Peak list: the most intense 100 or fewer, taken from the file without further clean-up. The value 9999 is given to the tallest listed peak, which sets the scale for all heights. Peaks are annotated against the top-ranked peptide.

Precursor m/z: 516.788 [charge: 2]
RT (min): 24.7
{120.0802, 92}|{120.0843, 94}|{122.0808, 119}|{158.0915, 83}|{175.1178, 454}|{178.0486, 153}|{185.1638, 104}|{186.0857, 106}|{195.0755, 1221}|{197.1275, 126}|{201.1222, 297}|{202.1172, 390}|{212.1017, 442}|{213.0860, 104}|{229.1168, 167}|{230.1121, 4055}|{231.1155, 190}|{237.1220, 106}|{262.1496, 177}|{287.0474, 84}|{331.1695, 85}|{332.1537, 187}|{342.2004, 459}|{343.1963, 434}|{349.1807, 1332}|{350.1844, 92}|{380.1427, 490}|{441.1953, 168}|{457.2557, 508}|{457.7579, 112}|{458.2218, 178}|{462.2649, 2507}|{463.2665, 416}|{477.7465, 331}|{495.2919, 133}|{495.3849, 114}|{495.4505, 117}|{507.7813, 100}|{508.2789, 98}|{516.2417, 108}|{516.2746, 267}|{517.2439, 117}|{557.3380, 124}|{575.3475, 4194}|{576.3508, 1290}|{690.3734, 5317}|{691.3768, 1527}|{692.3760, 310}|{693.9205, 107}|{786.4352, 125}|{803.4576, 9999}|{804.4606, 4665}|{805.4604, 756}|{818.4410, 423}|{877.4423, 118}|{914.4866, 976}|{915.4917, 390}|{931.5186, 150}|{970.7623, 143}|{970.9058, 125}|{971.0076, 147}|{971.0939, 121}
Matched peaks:
- 175.1178: y1
- 262.1496: y2
- 349.1807: y3
- 462.2649: y4
- 575.3475: y5
- 690.3734: y6
- 803.4576: y7
- 931.5186: y8
- 230.1121: b2
- 343.1963: b3
- 458.2218: b4
- 158.0915: y1-NH3
- 331.1695: y3-H2O
- 332.1537: y3-NH3
- 557.3380: y5-H2O
- 786.4352: y7-NH3
- 914.4866: y8-NH3
- 457.2557: y8-H2O 2+
- 212.1017: b2-H2O
- 213.0860: b2-NH3
- 441.1953: b4-NH3
- 202.1172: a2
- 507.7813: p-H2O 2+
- 201.1222: internal LS
- 229.1168: internal LD
- 342.2004: internal LDI
- 231.1155: b2 13C
- 350.1844: y3 13C
- 457.7579: y8-H2O 2+ 13C
- 463.2665: y4 13C
- 508.2789: p-H2O 2+ 13C
- 576.3508: y5 13C
- 691.3768: y6 13C
- 692.3760: y6 13C2
- 804.4606: y7 13C
- 805.4604: y7 13C2
- 915.4917: y8-NH3 13C
Candidate: TQLDILSSR [secure, 99%]
Modifications: none; Molecular formula: C43H77N13O16; Monoisotopic mass: 1031.5611 Da; Share of listed intensity explained: 89%; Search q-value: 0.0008

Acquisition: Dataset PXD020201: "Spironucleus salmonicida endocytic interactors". Organism: Spironucleus salmonicida. Sample conditions: extract: native anti-HA co-immunoprecipitation eluate. The sample was digested using trypsin. Spectra from Orbitrap Fusion Lumos.